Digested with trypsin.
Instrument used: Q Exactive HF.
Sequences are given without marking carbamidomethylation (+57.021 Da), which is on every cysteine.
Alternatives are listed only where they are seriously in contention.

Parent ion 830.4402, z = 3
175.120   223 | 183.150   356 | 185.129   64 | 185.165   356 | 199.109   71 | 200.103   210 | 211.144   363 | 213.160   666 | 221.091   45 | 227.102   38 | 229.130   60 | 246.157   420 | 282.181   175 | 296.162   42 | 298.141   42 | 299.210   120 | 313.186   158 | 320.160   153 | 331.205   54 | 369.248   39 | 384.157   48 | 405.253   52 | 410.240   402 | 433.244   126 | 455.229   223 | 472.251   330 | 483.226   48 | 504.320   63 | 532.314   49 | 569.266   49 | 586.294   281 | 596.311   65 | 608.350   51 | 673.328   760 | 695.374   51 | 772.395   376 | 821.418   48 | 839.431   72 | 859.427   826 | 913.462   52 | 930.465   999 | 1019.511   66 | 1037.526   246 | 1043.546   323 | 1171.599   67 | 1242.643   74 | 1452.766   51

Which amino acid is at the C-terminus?
R (arginine).

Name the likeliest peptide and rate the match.
VLVGYYGSPTPLAQLASVSNPEAR
ID confidence: 99%

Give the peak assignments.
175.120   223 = y1 | 183.150   356 = PL-CO internal | 185.129   64 = LA internal | 185.165   356 = a2 | 199.109   71 = PT internal | 200.103   210 = AQ internal | 211.144   363 = PL internal | 213.160   666 = b2 | 221.091   45 = GY internal | 227.102   38 = PE internal | 229.130   60 = y2-NH3 | 246.157   420 = y2 | 282.181   175 = PLA internal | 296.162   42 = PTP internal | 298.141   42 = PEA internal | 299.210   120 = ? | 313.186   158 = LAQ internal | 320.160   153 = VGY internal | 331.205   54 = ? | 369.248   39 = b4 | 384.157   48 = GYY internal | 405.253   52 = ? | 410.240   402 = PLAQ internal | 433.244   126 = LVGY internal | 455.229   223 = y4-NH3 | 472.251   330 = y4 | 483.226   48 = VGYY internal | 504.320   63 = a5 | 532.314   49 = b5 | 569.266   49 = y5-NH3 | 586.294   281 = y5 | 596.311   65 = ? | 608.350   51 = ? | 673.328   760 = y6 | 695.374   51 = b6 | 772.395   376 = y7 | 821.418   48 = b8-H2O | 839.431   72 = b8 | 859.427   826 = y8 | 913.462   52 = ? | 930.465   999 = y9 | 1019.511   66 = b10-H2O | 1037.526   246 = b10 | 1043.546   323 = y10 | 1171.599   67 = y11 | 1242.643   74 = y12 | 1452.766   51 = y14

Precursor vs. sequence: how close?
Calc. m/z 830.4393, error +1.0 ppm.